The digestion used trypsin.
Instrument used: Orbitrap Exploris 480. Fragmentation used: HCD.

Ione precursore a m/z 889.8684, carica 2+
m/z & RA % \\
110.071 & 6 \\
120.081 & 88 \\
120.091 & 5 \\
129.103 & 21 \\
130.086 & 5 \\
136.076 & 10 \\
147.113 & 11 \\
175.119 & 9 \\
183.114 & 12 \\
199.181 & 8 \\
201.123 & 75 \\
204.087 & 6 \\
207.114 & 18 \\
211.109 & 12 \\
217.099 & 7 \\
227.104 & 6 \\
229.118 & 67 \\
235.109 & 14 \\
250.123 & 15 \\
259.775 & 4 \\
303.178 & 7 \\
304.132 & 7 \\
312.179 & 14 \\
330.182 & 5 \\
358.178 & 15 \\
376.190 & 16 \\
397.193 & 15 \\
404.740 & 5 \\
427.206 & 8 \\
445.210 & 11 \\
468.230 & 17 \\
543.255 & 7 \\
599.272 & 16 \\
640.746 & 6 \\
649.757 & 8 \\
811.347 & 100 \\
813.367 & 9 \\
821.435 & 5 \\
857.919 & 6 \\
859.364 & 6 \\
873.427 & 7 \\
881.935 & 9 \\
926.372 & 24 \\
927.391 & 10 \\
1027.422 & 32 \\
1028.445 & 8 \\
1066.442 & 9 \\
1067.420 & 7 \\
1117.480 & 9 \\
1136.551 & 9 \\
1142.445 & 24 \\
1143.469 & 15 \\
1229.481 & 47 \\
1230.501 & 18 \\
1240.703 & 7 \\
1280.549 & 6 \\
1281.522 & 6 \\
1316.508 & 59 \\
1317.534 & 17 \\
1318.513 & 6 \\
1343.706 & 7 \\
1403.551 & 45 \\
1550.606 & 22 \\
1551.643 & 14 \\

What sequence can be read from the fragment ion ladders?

For precursor m/z 889.8684 and charge 2+: neutral mass 1777.722 Da.

y ions read from the C-terminal end; the starting point is water plus a proton (19.018):
y1 147.113: +128.095 = K
y2 250.123: +103.010 = C
y3 397.193: +147.070 = F
y4 468.230: +71.037 = A
y5 599.272: +131.042 = M
y7 811.347: +212.075 = a gap consistent with D + P
y8 926.372: +115.025 = D
y9 1027.422: +101.050 = T
y10 1142.445: +115.023 = D
y11 1229.481: +87.036 = S
y12 1316.508: +87.027 = S
y13 1403.551: +87.043 = S
y14 1550.606: +147.055 = F
The whole peptide (MH+) lies 228.12 above the last y ion, matching a gap consistent with D + L/I, or E + V

b ladder as read from the N-terminus, with a proton (1.007) as the base:
b2 229.118: +228.111 = a gap consistent with D + L/I, or E + V, or M + P
b3 376.190: +147.072 = F

Partial sequence: <gap 228.111>FSSSDTD<gap 212.075>MAFCK.

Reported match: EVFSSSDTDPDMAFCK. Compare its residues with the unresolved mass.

EV accounts for the 228.111 gap (calc. 228.111).
PD accounts for the 212.075 gap (calc. 212.080).
Its calculated mass is 1777.718 Da, and the precursor gives 1777.722.

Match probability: 99%
Peak identities:
120.081 → imm. F
129.103 → y1-H2O
130.086 → y1-NH3
147.113 → y1
201.123 → a2
207.114 → internal FS-CO
211.109 → b2-H2O
217.099 → internal FS-H2O
229.118 → b2
235.109 → internal FS
250.123 → y2
358.178 → b3-H2O
376.190 → b3
397.193 → y3
445.210 → b4-H2O
468.230 → y4
599.272 → y5
649.757 → y12-H2O(2+)
811.347 → y7
926.372 → y8
1027.422 → y9
1142.445 → y10
1229.481 → y11
1316.508 → y12
1403.551 → y13
1550.606 → y14